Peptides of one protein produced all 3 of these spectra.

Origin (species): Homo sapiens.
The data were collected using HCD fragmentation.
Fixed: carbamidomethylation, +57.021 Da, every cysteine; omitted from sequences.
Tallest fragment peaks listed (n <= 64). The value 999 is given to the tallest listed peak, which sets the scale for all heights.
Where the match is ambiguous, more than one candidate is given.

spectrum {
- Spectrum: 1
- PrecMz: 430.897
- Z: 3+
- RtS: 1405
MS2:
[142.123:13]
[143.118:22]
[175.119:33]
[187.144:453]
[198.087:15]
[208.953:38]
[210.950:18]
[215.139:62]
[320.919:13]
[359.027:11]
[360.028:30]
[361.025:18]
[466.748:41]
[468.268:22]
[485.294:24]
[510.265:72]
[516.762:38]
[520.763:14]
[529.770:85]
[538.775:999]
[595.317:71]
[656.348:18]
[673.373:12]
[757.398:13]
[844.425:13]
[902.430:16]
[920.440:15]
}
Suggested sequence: TLGSASTSTPGRR
Certainty: 0.99
Peak labels:
m/z 175.119: y1 +R
m/z 485.294: y4 +PGR
m/z 673.373: y6 +ST
m/z 466.748: y9 2+ +AST
m/z 510.265: y10 2+ +S
m/z 538.775: y11 2+ +G
m/z 595.317: y12 2+ +L
m/z 215.139: b2 +TL
m/z 468.268: y4-NH3
m/z 656.348: y6-NH3
m/z 757.398: y7-NH3
m/z 844.425: y8-NH3
m/z 529.770: y11-H2O 2+
m/z 187.144: a2

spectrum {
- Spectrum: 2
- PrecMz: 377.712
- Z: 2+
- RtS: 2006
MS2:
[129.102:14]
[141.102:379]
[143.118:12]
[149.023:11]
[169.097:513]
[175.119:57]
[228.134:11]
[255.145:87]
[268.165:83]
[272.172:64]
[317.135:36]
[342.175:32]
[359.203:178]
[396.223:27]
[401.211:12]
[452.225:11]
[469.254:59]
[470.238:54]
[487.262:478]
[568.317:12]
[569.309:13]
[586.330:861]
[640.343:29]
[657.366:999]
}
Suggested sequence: PAVQSPR
Certainty: 0.99
Peak labels:
m/z 175.119: y1 +R
m/z 272.172: y2 +P
m/z 359.203: y3 +S
m/z 487.262: y4 +Q
m/z 586.330: y5 +V
m/z 657.366: y6 +A
m/z 169.097: b2 +PA
m/z 268.165: b3 +V
m/z 396.223: b4 +Q
m/z 255.145: y2-NH3
m/z 342.175: y3-NH3
m/z 469.254: y4-H2O
m/z 470.238: y4-NH3
m/z 568.317: y5-H2O
m/z 569.309: y5-NH3
m/z 640.343: y6-NH3
m/z 141.102: a2
m/z 228.134: int VQ

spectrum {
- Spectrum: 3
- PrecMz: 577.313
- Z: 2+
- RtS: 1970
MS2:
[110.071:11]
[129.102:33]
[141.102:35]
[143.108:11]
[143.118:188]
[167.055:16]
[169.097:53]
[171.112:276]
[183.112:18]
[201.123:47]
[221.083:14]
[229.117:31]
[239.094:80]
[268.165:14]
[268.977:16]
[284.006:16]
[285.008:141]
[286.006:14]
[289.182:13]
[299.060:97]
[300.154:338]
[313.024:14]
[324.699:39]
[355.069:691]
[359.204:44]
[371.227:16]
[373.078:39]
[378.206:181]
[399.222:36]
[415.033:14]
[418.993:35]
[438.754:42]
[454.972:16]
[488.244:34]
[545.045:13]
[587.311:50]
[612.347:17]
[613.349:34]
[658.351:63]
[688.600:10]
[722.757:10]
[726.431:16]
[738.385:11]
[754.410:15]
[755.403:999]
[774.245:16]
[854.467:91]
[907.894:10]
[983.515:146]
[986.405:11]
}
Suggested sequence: AVEVPAVQ(deam)SPR
Certainty: 0.99
Peak labels:
m/z 359.204: y3 +SPR
m/z 488.244: y4 +Q(deam)
m/z 587.311: y5 +V
m/z 658.351: y6 +A
m/z 755.403: y7 +P
m/z 378.206: y7 2+
m/z 854.467: y8 +V
m/z 983.515: y9 +E
m/z 171.112: b2 +AV
m/z 300.154: b3 +E
m/z 399.222: b4 +V
m/z 738.385: y7-NH3
m/z 143.118: a2
m/z 371.227: a4
m/z 141.102: int PA-CO
m/z 169.097: int PA
m/z 201.123: int VE-CO
m/z 229.117: int VE
m/z 268.165: int VPA

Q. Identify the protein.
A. Sororin (CDCA5, Q96FF9).

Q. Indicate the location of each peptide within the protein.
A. AVEVPAVQSPR (67-77), PAVQSPR (71-77), TLGSASTSTPGRR (151-163).

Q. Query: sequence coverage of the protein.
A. Sequence coverage: 24/252 residues, 10%.